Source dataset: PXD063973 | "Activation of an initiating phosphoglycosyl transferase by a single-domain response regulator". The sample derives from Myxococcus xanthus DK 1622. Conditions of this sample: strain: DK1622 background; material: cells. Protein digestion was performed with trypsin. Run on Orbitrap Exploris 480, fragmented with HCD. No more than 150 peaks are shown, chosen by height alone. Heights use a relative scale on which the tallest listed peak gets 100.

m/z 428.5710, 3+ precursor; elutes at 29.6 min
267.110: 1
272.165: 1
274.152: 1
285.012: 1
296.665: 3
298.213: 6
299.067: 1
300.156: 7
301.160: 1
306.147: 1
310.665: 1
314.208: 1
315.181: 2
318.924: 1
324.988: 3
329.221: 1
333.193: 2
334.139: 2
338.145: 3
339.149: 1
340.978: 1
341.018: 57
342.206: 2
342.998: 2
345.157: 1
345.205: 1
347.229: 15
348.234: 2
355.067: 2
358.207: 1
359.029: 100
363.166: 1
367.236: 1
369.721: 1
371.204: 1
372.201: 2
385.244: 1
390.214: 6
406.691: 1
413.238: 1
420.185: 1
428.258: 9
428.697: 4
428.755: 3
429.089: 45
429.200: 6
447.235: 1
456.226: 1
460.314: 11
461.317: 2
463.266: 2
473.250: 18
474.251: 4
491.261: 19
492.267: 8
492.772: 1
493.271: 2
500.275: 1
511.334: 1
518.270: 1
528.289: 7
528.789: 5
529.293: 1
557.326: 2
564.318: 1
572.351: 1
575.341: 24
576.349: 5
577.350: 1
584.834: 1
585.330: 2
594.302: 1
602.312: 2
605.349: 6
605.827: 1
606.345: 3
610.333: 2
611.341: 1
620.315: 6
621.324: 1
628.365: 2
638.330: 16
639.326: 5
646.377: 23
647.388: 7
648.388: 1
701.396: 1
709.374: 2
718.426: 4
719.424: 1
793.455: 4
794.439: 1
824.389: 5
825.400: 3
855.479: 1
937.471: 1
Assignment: KGFGTFADLLSK [high, 99%]
PTMs: none
Molecular formula: C60H94N14O17
Calculated mass: 1282.6921 Da
Error: -0.8 ppm
Intensity explained: 39%
Bonds covered: 7 of 11
Source protein: Ribosomal protein S1 family protein (MXAN_3559, Q1D6H1)
Taxon: Myxococcus xanthus
Residues whose order the peaks leave open: K1-F3, L10-K12
Labelled peaks:
347.229	y3
460.314	y4
575.341	y5
646.377	y6
793.455	y7
333.193	b3
390.214	b4
491.261	b5
638.330	b6
709.374	b7
824.389	b8
937.471	b9
329.221	y3-H2O
557.326	y5-H2O
628.365	y6-H2O
315.181	b3-H2O
372.201	b4-H2O
473.250	b5-H2O
620.315	b6-H2O
310.665	b6-H2O^2
463.266	a5
610.333	a6
300.156	ADL internal
306.147	FGT internal
314.208	LLS internal
334.139	FAD internal
342.206	DLL internal
363.166	GFGT internal
413.238	ADLL internal
301.160	ADL internal M+1
348.234	y3 M+1
461.317	y4 M+1
474.251	b5-H2O M+1
492.267	b5 M+1
493.271	b5 M+2
576.349	y5 M+1
577.350	y5 M+2
611.341	a6 M+1
621.324	b6-H2O M+1
825.400	b8 M+1